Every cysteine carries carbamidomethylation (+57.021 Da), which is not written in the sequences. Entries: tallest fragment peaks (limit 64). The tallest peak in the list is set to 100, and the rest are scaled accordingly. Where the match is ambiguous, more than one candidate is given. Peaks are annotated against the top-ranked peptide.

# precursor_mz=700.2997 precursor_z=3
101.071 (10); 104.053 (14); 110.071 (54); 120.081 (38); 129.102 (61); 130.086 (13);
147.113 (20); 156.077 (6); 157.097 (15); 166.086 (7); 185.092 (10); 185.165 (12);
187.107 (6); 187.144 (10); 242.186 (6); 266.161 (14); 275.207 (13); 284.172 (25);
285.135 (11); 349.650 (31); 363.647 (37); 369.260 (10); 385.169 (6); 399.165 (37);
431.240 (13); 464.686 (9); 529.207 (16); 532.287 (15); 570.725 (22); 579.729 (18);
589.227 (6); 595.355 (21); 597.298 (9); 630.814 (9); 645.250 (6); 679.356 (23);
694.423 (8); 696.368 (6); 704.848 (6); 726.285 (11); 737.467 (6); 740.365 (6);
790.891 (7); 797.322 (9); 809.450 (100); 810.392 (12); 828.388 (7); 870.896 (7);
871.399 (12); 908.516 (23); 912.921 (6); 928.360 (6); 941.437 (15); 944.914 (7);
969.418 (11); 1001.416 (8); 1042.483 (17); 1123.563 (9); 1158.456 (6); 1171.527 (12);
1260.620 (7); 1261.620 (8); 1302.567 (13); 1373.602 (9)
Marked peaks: 147.113 -> y1+ +K, 284.172 -> y2+ +H, 431.240 -> y3+ +F, 532.287 -> y4+ +T, 679.356 -> y5+ +F, 810.392 -> y6+ +M, 941.437 -> y7+ +M, 1042.483 -> y8+ +T, 1171.527 -> y9+ +E, 1302.567 -> y10+ +M, 1373.602 -> y11+ +A, 1001.416 -> y16++, 185.092 -> b2+ +PS, 589.227 -> b5+ +QM[+15.9949]E, 726.285 -> b6+ +H, 363.647 -> b6++, 797.322 -> b7+ +A, 399.165 -> b7++, 928.360 -> b8+ +M, 464.686 -> b8++, 529.207 -> b9++ +E, 1158.456 -> b10+ +T, 579.729 -> b10++, 645.250 -> b11++ +M, 129.102 -> y1-H2O+, 130.086 -> y1-NH3+, 266.161 -> y2-H2O+, 969.418 -> y16-CH4SO++, 570.725 -> b10-H2O++, 157.097 -> a2+, 285.135 -> internal FH, 101.071 -> imm Q, 104.053 -> imm M, 110.071 -> imm H, 120.081 -> imm F
Best hit: PSQM[+15.9949]EHAMETMMFTFHK
Estimated confidence: confident
Competing matches: none
Theoretical neutral mass: 2097.8781 Da; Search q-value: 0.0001; Species: Homo sapiens; Measured neutral mass: 2097.877 Da; Order not shown by the fragments: Q3-E5

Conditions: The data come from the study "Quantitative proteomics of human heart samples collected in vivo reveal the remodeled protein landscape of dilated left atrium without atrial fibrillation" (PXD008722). Sample origin: Homo sapiens. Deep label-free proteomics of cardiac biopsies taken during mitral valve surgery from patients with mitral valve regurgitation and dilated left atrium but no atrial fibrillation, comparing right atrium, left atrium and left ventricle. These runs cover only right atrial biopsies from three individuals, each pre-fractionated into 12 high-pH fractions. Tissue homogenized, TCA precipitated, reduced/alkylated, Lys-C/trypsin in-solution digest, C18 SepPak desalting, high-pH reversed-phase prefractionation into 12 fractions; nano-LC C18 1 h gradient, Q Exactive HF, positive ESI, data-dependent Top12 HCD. Cleavage enzyme: trypsin. Method used for fragmentation: HCD.